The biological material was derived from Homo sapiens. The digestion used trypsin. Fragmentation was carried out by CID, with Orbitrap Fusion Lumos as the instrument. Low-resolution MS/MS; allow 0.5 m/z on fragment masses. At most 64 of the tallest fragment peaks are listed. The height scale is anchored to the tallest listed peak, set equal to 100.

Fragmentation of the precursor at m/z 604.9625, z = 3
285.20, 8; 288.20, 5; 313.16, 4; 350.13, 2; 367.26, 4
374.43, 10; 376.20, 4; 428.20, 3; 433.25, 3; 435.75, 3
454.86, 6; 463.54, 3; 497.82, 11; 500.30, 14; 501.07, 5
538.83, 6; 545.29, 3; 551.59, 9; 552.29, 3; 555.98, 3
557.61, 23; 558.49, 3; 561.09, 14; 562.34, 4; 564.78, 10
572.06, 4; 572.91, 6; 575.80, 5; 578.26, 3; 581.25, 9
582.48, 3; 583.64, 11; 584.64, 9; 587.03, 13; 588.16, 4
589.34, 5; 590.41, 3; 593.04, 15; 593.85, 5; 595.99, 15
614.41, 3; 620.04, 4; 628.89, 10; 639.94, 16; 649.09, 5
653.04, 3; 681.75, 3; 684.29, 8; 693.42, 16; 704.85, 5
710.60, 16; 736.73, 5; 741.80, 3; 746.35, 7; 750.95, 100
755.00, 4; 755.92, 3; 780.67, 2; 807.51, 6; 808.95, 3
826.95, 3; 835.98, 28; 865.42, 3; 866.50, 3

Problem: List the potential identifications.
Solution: AAGIDEQENWHEGK[+229.1629] - 99%

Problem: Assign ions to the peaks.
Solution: 313.16 b4 | 376.20 y1 | 428.20 b5 | 433.25 y2 | 500.30 y6(2+) | 557.61 b10(2+) or y12(3+) | 562.34 y3 | 564.78 y7(2+) | 628.89 y8(2+) | 693.42 y9(2+) | 750.95 y10(2+) | 835.98 y12(2+)

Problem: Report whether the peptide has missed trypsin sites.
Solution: There are none.

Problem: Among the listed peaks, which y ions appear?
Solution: y1, y2, y3, y6, y7, y8, y9, y10 and y12.

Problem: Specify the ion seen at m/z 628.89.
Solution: m/z 628.89 is assigned as y8(2+), that is, the last 8 residues (QENWHEGK), charge 2+.